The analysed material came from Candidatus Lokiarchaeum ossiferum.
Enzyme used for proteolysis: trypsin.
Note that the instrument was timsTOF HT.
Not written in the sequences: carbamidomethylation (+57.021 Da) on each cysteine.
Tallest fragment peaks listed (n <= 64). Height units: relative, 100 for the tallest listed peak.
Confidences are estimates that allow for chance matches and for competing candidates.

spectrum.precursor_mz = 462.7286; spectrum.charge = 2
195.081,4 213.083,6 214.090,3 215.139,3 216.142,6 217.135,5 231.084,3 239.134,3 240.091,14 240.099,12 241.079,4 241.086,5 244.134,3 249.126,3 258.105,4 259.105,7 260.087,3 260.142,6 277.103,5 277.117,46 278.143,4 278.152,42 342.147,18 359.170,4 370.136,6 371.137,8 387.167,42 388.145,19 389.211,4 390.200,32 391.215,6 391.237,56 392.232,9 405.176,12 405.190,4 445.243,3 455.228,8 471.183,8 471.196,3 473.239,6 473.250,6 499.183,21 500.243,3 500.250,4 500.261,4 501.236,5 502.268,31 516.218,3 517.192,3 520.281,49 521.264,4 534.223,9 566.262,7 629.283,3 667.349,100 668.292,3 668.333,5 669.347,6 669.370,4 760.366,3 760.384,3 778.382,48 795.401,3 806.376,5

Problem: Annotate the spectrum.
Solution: 278.152 [y2] | 391.237 [y3] | 520.281 [y4] | 667.349 [y5] | 795.401 [y6] | 258.105 [b2] | 405.176 [b3] | 534.223 [b4] | 260.142 [y2-H2O] | 502.268 [y4-H2O] | 778.382 [y6-NH3] | 240.099 [b2-H2O] | 241.079 [b2-NH3] | 387.167 [b3-H2O] | 388.145 [b3-NH3] | 516.218 [b4-H2O] | 517.192 [b4-NH3] | 629.283 [b5-H2O] | 259.105 [internal FE-H2O] | 277.117 [internal FE] | 390.200 [internal FEI]

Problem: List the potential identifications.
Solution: EQFEIMK
Confidence: 99%

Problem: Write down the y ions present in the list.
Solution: y2, y3, y4, y5 and y6.

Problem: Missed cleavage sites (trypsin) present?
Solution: Missed sites: 0.